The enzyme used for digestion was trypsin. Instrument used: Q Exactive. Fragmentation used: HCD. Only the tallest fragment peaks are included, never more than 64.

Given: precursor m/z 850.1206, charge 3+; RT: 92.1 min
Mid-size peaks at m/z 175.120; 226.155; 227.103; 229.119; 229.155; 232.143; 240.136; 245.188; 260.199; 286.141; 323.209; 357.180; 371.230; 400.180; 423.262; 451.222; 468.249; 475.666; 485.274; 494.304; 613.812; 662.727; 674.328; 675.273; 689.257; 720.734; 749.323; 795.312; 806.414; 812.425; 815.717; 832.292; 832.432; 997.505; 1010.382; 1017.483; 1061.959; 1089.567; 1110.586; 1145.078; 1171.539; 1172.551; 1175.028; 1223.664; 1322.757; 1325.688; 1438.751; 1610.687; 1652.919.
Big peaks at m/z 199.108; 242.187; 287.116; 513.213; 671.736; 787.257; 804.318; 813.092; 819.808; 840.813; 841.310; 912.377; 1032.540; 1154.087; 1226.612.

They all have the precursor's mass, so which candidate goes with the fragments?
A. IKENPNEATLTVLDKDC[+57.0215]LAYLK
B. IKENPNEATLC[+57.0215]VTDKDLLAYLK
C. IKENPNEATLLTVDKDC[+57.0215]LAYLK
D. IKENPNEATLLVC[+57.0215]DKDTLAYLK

D: IKENPNEATLLVC[+57.0215]DKDTLAYLK.

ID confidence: confident
Explained peaks: {"b2": 242.19, "y18^2+": 1032.54, "y20^2+": 1154.09, "y10": 1226.61, "y2": 260.20, "b3": 371.23, "y11": 1325.69, "b10": 1110.59, "y21^3+": 812.43, "y19^2+": 1089.57, "y12": 1438.75, "y10^2+": 613.81, "b9": 997.51, "y4": 494.30, "b20^2+": 1145.08, "y14": 1652.92, "y3": 423.26, "b11": 1223.66, "b4": 485.27, "b4-NH3": 468.25, "b12": 1322.76}